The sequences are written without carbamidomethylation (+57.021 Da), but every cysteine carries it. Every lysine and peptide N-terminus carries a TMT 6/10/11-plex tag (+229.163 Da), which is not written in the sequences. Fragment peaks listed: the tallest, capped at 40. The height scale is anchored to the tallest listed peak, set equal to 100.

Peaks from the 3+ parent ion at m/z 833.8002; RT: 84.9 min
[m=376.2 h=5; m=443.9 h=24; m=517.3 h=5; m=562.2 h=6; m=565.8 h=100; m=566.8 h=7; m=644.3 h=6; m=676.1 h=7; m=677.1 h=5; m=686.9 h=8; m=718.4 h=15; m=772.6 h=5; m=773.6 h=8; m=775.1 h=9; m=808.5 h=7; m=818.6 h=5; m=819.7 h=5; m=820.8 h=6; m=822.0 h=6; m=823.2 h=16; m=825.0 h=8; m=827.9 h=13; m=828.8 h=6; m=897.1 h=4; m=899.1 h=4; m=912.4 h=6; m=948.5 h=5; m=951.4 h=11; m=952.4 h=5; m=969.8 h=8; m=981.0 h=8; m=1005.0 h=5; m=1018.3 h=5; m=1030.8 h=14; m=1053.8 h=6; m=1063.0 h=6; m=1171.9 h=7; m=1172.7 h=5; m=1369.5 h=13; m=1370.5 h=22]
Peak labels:
y1+ 376.2
y2+ 562.2
y3+ 676.1
y4+ 823.2
y5+ 951.4
y9+ 1369.5
b4++ 443.9
b6++ 565.8
b9++ 718.4
b10++ 775.1
precursor-H2O+++ 827.9
y5+ isotope 952.4
Best candidate: AKLDEN[+0.9840]SAFLQFNWK, probable, 95%
Modifications: deamidation on N6
Elemental formula: C108[13C]12H182N23[15N]3O31
Calculated monoisotopic mass: 2498.3778 Da
Intensity explained: 54%
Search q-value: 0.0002
Protein match: Spectrin alpha chain, non-erythrocytic 1 (Sptan1, P16546)
Protein positions: 1970-1984

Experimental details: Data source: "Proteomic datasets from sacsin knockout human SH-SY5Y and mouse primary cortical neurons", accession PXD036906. Organism of origin: Mus musculus. The protease used was trypsin. How were the ions fragmented? By CID. Fragments were measured at unit resolution, so match them within 0.5 m/z.